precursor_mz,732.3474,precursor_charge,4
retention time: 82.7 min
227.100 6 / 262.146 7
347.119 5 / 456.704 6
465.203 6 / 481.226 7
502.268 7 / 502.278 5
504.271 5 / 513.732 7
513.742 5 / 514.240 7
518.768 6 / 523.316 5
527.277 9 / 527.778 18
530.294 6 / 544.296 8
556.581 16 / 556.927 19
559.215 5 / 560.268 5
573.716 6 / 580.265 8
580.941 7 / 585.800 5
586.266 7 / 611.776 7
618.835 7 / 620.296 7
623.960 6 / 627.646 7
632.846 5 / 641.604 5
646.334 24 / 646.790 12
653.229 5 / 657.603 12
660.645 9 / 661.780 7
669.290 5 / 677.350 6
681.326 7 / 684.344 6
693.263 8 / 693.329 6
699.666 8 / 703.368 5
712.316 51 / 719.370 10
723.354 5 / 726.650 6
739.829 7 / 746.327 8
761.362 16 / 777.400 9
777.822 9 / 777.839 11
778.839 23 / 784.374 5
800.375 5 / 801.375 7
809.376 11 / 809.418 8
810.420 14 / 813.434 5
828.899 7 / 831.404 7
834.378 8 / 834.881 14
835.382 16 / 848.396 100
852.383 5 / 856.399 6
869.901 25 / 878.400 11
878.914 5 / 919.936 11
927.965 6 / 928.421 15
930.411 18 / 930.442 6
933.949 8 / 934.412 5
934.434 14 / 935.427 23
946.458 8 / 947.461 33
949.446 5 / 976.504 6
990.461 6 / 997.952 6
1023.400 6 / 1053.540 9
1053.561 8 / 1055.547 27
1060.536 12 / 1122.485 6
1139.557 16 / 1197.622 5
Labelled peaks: {"y4+": 502.278, "y6+": 646.334, "y7+": 761.362, "y8+": 848.396, "y9+": 947.461, "y10+": 1060.536, "b10+": 1122.485, "b12++": 646.790, "b13++": 712.316, "b14++": 777.839, "b15++": 834.378, "b15+++": 556.581, "b16++": 869.901, "b16+++": 580.265, "b18++": 990.461, "b18+++": 660.645, "y9-NH3+": 930.442, "y11-H2O++": 585.800, "int. SDGS": 347.119, "b15++ iso1": 834.881, "b15++ iso2": 835.382}
Rank 1: TDHSTTIDHNVAMMLAQLVSDGSPMVR
How sure: 90%
Theoretical neutral mass: 2925.3783 Da
Intensity explained: 37%
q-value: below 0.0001
Taxon: Homo sapiens
Observed mass: 2925.360 Da
Order not fixed by the main ion series: T1-N10, V11-A12, G22-S23, P24-R27

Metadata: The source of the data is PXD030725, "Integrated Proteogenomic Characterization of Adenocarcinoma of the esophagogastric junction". The sample was sourced from Homo sapiens. Sample details: material: esophagogastric junction tissue. Peptides were generated by digestion with trypsin. The peptides were measured on autoflex.